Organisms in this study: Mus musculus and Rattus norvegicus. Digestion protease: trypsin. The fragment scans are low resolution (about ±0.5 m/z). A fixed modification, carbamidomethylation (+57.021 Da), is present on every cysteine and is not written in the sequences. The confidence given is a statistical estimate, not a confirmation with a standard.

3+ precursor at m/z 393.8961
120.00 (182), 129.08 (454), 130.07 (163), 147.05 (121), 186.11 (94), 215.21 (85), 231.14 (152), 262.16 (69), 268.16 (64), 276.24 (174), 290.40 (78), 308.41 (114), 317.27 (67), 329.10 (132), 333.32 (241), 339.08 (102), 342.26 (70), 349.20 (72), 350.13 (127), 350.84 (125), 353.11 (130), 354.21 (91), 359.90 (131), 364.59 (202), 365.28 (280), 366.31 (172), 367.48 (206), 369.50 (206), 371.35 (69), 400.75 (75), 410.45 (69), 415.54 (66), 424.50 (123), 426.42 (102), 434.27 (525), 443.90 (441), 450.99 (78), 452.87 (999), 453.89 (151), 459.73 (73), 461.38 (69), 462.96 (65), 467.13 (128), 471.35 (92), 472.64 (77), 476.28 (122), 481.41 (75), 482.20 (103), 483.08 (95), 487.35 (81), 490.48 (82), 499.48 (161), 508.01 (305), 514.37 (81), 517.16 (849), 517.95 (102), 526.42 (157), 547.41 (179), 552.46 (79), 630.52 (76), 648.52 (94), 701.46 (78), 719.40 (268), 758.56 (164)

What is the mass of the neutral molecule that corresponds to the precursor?
1178.666 Da [(m/z − 1.00728) × 3].

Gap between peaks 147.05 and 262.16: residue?
Subtraction gives 115.11, which matches the residue mass of aspartate (D) (115.03).

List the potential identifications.
FKGKATLTADK
Probability: 99%
Other possibilities: -

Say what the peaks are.
452.87 y9²⁺, 517.16 y10²⁺, 434.27 y4, 443.90 y9-H2O²⁺, 508.01 y10-H2O²⁺, 719.40 y7, 333.32 y3 or b3, 547.41 y5, 276.24 b2, 424.50 y8²⁺ or b8²⁺, 147.05 y1, 308.41 b6-H2O²⁺, 648.52 y6, 514.37 b5-H2O, 701.46 y7-H2O, 450.99 b9-H2O²⁺, 630.52 y6-H2O, 461.38 b4, 262.16 y2, 317.27 b6²⁺

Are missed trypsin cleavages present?
Missed cleavages: 2; C-terminal to K2 and K4.

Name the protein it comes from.
Ig-like domain-containing protein (Q9D8L4, Mus musculus), residues 83 to 93; the same sequence is also encoded elsewhere (other genes: 73).

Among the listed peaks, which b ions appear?
b2, b4 and b6.